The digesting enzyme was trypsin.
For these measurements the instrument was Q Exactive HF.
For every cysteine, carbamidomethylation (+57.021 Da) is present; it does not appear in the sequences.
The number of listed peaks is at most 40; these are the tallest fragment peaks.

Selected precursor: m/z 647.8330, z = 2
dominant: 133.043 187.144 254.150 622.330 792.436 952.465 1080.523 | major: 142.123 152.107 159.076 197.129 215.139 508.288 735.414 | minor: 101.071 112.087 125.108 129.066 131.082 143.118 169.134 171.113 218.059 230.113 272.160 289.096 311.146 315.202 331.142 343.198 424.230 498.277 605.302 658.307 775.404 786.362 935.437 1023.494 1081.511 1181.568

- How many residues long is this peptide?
  12 residues in total.

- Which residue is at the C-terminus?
  Tyrosine [Y].

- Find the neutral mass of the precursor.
  The calculation (m/z − 1.00728) × 2 returns 1293.651 Da.

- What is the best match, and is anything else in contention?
  LTGACGLNGRIY (confidence 99%)

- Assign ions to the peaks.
  y4: 508.288
y5: 622.330
y6: 735.414
y7: 792.436
y8: 952.465
y9: 1023.494
y10: 1080.523
y11: 1181.568
b2: 215.139
b3: 272.160
b4: 343.198
y5-NH3: 605.302
y7-NH3: 775.404
y8-NH3: 935.437
b2-H2O: 197.129
b3-H2O: 254.150
a2: 187.144
a4: 315.202
int. GA-CO: 101.071
int. GA: 129.066
int. TG-CO: 131.082
int. GL-CO: 143.118
int. TG: 159.076
int. GL: 171.113
int. CG: 218.059
int. TGA: 230.113
int. GAC: 289.096
int. CGL: 331.142
immonium R-NH3: 112.087
immonium C(cam): 133.043

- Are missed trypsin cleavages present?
  1, C-terminal to R10.

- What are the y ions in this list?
  y4, y5, y6, y7, y8, y9, y10 and y11.